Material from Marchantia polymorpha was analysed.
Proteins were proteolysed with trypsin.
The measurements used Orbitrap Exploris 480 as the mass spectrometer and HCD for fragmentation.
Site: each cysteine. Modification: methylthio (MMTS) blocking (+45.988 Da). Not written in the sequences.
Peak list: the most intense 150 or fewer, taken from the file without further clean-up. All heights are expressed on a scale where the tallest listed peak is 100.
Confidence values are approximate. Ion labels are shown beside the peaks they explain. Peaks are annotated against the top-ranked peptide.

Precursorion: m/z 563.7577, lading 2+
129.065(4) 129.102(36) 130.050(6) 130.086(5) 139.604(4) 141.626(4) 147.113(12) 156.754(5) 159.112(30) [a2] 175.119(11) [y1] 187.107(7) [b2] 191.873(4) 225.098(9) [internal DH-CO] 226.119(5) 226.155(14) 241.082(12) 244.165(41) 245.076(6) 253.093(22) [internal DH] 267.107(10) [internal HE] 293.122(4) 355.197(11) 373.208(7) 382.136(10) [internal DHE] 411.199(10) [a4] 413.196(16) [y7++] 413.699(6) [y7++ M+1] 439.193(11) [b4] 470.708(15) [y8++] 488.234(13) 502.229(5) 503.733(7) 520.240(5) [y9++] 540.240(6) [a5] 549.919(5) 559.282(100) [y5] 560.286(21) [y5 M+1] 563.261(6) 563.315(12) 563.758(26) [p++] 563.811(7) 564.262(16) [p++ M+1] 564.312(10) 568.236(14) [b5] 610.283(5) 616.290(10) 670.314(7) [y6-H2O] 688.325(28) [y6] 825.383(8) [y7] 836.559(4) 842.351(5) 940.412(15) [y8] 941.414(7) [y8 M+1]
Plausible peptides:
#1 SVDHEPSAER | confident
Modified residues: none
Calculated mass: 1125.5051 Da
Error: -3.7 ppm
Neutral mass: 1125.501 Da
Cleavage: one end was not made by the enzyme
Residues whose order the peaks leave open: P6-E9